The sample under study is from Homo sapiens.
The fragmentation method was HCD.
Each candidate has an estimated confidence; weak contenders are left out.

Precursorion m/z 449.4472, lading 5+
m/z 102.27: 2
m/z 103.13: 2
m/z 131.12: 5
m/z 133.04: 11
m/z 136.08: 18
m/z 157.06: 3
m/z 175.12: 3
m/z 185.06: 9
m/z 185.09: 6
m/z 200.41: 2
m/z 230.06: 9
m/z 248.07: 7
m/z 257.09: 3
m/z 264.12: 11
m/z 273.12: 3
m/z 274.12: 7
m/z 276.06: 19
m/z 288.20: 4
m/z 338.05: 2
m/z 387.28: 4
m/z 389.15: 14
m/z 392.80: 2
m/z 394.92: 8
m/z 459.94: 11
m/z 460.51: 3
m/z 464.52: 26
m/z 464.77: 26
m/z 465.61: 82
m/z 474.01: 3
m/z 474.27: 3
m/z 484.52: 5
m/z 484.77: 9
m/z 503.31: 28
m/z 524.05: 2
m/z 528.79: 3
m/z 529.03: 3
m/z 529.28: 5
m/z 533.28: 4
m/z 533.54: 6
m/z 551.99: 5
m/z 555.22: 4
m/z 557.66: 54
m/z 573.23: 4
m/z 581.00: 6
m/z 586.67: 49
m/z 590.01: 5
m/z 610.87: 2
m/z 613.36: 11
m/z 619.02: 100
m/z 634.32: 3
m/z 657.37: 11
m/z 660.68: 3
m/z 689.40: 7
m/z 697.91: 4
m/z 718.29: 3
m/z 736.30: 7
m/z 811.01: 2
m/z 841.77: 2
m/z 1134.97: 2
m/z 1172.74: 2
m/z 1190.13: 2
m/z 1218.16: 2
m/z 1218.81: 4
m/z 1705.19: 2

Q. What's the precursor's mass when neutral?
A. 2242.200 Da, where the mass equals 5 times (m/z − 1.00728).

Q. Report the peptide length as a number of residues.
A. The peptide is 19 residues long.

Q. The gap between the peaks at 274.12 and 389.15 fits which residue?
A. With a residue mass of 115.03, aspartate (D) matches the gap of 115.03.

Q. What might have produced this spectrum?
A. IC(cam)DPSYIPDRVRKAGQVIR, 0.99

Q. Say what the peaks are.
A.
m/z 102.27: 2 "n/a"
m/z 103.13: 2 "n/a"
m/z 131.12: 5 "n/a"
m/z 133.04: 11 "immonium C(cam)"
m/z 136.08: 18 "immonium Y"
m/z 157.06: 3 "n/a"
m/z 175.12: 3 "y1"
m/z 185.06: 9 "n/a"
m/z 185.09: 6 "internal-PS"
m/z 200.41: 2 "n/a"
m/z 230.06: 9 "n/a"
m/z 248.07: 7 "internal-C(cam)D-CO"
m/z 257.09: 3 "n/a"
m/z 264.12: 11 "n/a"
m/z 273.12: 3 "n/a"
m/z 274.12: 7 "b2"
m/z 276.06: 19 "internal-C(cam)D"
m/z 288.20: 4 "y2"
m/z 338.05: 2 "n/a"
m/z 387.28: 4 "y3"
m/z 389.15: 14 "b3"
m/z 392.80: 2 "n/a"
m/z 394.92: 8 "y10(3+)"
m/z 459.94: 11 "n/a"
m/z 460.51: 3 "n/a"
m/z 464.52: 26 "n/a"
m/z 464.77: 26 "n/a"
m/z 465.61: 82 "y12(3+)"
m/z 474.01: 3 "n/a"
m/z 474.27: 3 "n/a"
m/z 484.52: 5 "n/a"
m/z 484.77: 9 "n/a"
m/z 503.31: 28 "y13(3+)"
m/z 524.05: 2 "n/a"
m/z 528.79: 3 "n/a"
m/z 529.03: 3 "n/a"
m/z 529.28: 5 "n/a"
m/z 533.28: 4 "n/a"
m/z 533.54: 6 "n/a"
m/z 551.99: 5 "n/a"
m/z 555.22: 4 "b5-H2O"
m/z 557.66: 54 "y14(3+)"
m/z 573.23: 4 "b5"
m/z 581.00: 6 "n/a"
m/z 586.67: 49 "y15(3+)"
m/z 590.01: 5 "n/a"
m/z 610.87: 2 "n/a"
m/z 613.36: 11 "n/a"
m/z 619.02: 100 "y16(3+)"
m/z 634.32: 3 "n/a"
m/z 657.37: 11 "y17(3+)"
m/z 660.68: 3 "n/a"
m/z 689.40: 7 "y12-NH3(2+)"
m/z 697.91: 4 "y12(2+)"
m/z 718.29: 3 "b6-H2O"
m/z 736.30: 7 "b6"
m/z 811.01: 2 "n/a"
m/z 841.77: 2 "n/a"
m/z 1134.97: 2 "n/a"
m/z 1172.74: 2 "n/a"
m/z 1190.13: 2 "n/a"
m/z 1218.16: 2 "n/a"
m/z 1218.81: 4 "n/a"
m/z 1705.19: 2 "n/a"

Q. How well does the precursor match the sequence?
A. The m/z should be 449.4474 in theory, so the error is -0.4 ppm.

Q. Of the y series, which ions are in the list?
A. y1, y2, y3, y10, y12, y13, y14, y15, y16 and y17.

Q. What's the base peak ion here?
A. m/z: 619.02 | Ion: y16(3+) | Description: the last 16 residues (PSYIPDRVRKAGQVIR), charge 3+